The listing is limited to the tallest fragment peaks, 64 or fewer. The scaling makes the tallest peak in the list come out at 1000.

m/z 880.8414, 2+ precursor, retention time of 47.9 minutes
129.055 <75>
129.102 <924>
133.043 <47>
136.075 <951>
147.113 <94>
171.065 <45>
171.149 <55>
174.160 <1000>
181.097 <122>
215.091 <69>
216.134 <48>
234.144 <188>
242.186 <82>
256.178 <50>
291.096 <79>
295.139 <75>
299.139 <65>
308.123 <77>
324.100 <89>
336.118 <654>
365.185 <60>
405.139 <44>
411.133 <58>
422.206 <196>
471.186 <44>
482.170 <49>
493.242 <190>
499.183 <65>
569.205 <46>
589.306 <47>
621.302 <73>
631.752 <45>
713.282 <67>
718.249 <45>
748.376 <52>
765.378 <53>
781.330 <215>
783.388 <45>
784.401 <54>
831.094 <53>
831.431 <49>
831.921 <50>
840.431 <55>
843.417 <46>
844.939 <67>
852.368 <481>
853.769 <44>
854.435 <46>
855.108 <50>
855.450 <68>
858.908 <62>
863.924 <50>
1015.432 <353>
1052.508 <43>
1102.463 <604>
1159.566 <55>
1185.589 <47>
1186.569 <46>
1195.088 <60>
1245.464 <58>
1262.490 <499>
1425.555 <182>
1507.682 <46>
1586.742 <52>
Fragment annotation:
* 147.113 = y1 +K
* 234.144 = y2 +S
* 365.185 = y3 +M
* 422.206 = y4 +G
* 493.242 = y5 +A
* 621.302 = y6 +Q
* 781.330 = y7 +C(cam)
* 852.368 = y8 +A
* 1015.432 = y9 +Y
* 1102.463 = y10 +S
* 1262.490 = y11 +C(cam)
* 631.752 = y11²⁺
* 1425.555 = y12 +Y
* 713.282 = y12²⁺
* 336.118 = b3 +DGY
* 499.183 = b4 +Y
* 129.102 = y1-H2O
* 216.134 = y2-H2O
* 1245.464 = y11-NH3
* 308.123 = a3
* 471.186 = a4
* 324.100 = int. YC(cam)
* 411.133 = int. YC(cam)S
* 482.170 = int. C(cam)SYA
* 133.043 = immonium C(cam)
* 136.075 = immonium Y
Call: DGYYC(cam)SYAC(cam)QAGMSK
Probability: 0.99
Alternatives: nothing close
PTMs: carbamidomethylation on C5 and carbamidomethylation on C9
Formula: C73H105N19O26S3
Theoretical neutral mass: 1759.6640 Da
Error: +2.4 ppm
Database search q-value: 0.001
Protein: Secreted beta-glucosidase SIM1 (SIM1, Q5AKU5)
Protein positions: 162-176
Organism: Candida albicans

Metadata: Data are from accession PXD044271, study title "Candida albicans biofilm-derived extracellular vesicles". The specimen is from Candida albicans. The sample: strain: SC5314; material: biofilm-derived extracellular vesicles; medium: RPMI 1640 with HEPES; time: 48 h biofilm growth. The digesting enzyme was trypsin. These spectra were measured on Q Exactive HF.